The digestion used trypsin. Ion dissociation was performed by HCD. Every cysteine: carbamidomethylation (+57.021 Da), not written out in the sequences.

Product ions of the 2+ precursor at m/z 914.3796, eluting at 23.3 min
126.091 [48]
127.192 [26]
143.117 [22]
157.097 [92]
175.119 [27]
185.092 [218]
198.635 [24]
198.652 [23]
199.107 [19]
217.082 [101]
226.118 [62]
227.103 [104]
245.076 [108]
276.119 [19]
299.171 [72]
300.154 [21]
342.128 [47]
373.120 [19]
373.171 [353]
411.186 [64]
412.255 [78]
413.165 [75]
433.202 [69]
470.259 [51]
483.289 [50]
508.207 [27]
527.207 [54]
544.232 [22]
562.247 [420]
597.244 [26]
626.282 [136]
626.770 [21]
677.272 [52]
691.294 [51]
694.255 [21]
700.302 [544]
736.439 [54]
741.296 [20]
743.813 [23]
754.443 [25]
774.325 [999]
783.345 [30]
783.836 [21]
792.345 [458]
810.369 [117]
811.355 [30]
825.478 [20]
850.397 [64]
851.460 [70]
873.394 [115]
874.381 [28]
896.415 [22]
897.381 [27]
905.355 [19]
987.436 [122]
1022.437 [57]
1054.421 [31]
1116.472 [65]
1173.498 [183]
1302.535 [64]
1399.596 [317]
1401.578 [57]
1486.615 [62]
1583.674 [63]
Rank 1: DEPSPEGENVPDEREE
Assignment confidence: secure
Lower-ranked matches: -
Molecular formula: C73H110N20O35
Calculated mass: 1826.7442 Da
Explained intensity: 73%
Backbone bonds with an ion: 12 of 15
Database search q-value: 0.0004
Observed mass: 1826.745 Da
Residues whose order the peaks leave open: D1-E2, R14-E16
Ion assignments:
157.097  int(PS-CO)
185.092  int(PS)
199.107  int(EP-CO)
217.082  a2
227.103  int(EP)
245.076  b2
342.128  b3
411.186  int(EPSP)
413.165  int(PEGE)
433.202  y3
508.207  b5-H2O
527.207  int(PEGEN)
544.232  y4-H2O
562.247  y4
677.272  y5
691.294  y12-H2O++
694.255  b7-H2O
700.302  y12++
743.813  y13++
774.325  y6
783.345  y14-H2O++
783.836  y14-NH3++
792.345  y14++
873.394  y7
987.436  y8
1054.421  b10
1116.472  y9
1173.498  y10
1302.535  y11
1399.596  y12
1486.615  y13
1583.674  y14